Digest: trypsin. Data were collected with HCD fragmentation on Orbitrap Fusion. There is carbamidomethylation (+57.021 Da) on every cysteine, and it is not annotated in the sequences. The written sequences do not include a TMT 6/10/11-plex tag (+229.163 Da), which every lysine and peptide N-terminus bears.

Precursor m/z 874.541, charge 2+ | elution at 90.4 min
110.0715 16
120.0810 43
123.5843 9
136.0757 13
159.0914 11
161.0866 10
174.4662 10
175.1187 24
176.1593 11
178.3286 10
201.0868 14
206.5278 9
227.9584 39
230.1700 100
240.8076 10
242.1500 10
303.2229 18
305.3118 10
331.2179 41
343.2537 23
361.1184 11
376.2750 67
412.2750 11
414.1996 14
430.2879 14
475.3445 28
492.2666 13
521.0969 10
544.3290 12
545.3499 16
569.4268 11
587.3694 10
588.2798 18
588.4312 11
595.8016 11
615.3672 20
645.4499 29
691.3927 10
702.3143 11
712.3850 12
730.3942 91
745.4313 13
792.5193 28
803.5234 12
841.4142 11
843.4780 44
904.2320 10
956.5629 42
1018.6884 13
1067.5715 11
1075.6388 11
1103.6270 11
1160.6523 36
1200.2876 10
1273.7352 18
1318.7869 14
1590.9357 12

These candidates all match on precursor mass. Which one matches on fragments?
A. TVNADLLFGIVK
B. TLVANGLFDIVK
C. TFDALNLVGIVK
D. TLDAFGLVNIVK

The answer is A, TVNADLLFGIVK.

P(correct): 0.99
Labelled peaks: immonium F 120.0810, tag ion 230.1700, a1 303.2229, b1 331.2179, y1 376.2750, b2-H2O 412.2750, int NADL 414.1996, b2 430.2879, y2 475.3445, b3 544.3290, a4 587.3694, y3 588.4312, b4 615.3672, y4 645.4499, b5-H2O 712.3850, b5 730.3942, y5 792.5193, b6 843.4780, b7 956.5629, y7 1018.6884, a8 1075.6388, b8 1103.6270, b9 1160.6523, b10 1273.7352, y10 1318.7869